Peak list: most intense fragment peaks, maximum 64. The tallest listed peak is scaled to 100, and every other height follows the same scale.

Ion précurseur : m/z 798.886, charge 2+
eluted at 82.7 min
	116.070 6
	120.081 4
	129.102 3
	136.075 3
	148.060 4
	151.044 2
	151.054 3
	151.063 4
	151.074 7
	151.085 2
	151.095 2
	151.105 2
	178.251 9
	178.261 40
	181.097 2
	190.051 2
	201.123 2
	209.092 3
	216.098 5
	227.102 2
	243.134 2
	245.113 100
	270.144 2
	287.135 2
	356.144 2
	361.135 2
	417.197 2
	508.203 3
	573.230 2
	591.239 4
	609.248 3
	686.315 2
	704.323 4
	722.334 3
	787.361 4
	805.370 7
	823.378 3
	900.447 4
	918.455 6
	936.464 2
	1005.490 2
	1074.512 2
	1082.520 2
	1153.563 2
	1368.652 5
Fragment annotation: 148.060 (y1) | 245.113 (y2) | 361.135 (b4) | 508.203 (b5) | 609.248 (b6) | 722.334 (b7) | 823.378 (b8) | 936.464 (b9) | 227.102 (y2-H2O) | 356.144 (y3-H2O) | 591.239 (b6-H2O) | 704.323 (b7-H2O) | 805.370 (b8-H2O) | 918.455 (b9-H2O) | 1005.490 (b10-H2O) | 201.123 (internal IS) | 243.134 (internal LE) | 417.197 (internal SSLE) | 120.081 (Imm-F)
Top hit: SGTDFTLTISSLEPE (very strong)
Calculated mass: 1595.7566 Da
Cleavages seen: 8 of 14
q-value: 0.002
From protein: Immunoglobulin kappa variable 3-11 (IGKV3-11, P04433)
Protein positions: 87-101
Protein's organism: Homo sapiens
Residues whose order the peaks leave open: S1-D4, S10-E13

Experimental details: The origin of the sample is Homo sapiens. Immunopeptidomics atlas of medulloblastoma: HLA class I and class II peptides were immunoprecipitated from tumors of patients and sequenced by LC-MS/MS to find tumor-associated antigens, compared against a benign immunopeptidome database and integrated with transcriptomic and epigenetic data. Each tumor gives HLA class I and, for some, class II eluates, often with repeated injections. Sample details: material: brain tumor tissue; clinical group: medulloblastoma; extract: HLA class II immunoprecipitation (Tü39 and L243). Digestion: none; peptides measured without protease treatment. Instrument: Orbitrap Fusion Lumos (fragmentation by HCD).